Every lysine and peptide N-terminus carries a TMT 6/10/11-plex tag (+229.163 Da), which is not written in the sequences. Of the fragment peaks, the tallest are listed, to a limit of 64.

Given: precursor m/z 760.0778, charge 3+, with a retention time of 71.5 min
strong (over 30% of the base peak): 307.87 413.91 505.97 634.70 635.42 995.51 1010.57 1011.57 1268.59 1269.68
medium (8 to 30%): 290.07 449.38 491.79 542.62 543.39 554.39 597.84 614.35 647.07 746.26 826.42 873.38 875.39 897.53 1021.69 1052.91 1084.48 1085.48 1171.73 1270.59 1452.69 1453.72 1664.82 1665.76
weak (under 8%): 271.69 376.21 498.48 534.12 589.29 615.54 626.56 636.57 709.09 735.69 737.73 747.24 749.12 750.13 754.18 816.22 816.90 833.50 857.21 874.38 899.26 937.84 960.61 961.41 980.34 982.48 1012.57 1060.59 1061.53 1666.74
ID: RLDPDAIPSPIQVIEDDR 0.99
Modifications: only the fixed ones | Formula: C96[13C]4H165N26[15N]O33 | Precursor mass error: -2.3 ppm | Explained intensity: 74% | Bonds covered: 11 of 17 | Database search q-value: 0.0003 | Protein: Protein transport protein Sec24C (SEC24C, P53992) | Neutral mass: 2277.212 Da | Order not fixed by the main ion series: R1-D3, P4-D5, P10-Q12, E15-D16
Marked peaks: 290.07 = y_2, 307.87 = b_3^2, 413.91 = b_5^2, 449.38 = b_6^2, 505.97 = b_7^2, 534.12 = y_4, 542.62 = y_9^2, 554.39 = b_8^2, 597.84 = b_9^2, 614.35 = b_3, 615.54 = b_3 M+1, 634.70 = y_11^2, 746.26 = y_6, 754.18 = parent-H2O^3, 816.90 = b_13^2, 826.42 = b_5, 873.38 = b_14^2, 897.53 = b_6, 995.51 = b_16^2, 1010.57 = b_7, 1011.57 = b_7 M+1, 1052.91 = b_17^2, 1084.48 = y_9, 1085.48 = y_9 M+1, 1171.73 = y_10, 1268.59 = y_11, 1269.68 = y_11 M+1, 1452.69 = y_13, 1453.72 = y_13 M+1, 1664.82 = y_15, 1665.76 = y_15 M+1

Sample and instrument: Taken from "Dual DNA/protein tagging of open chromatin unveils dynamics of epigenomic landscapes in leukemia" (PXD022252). Sample: Homo sapiens. The digestion used trypsin. The fragmentation method was CID, and the measurements were made on LTQ Orbitrap. Fragment tolerance: 0.5 m/z.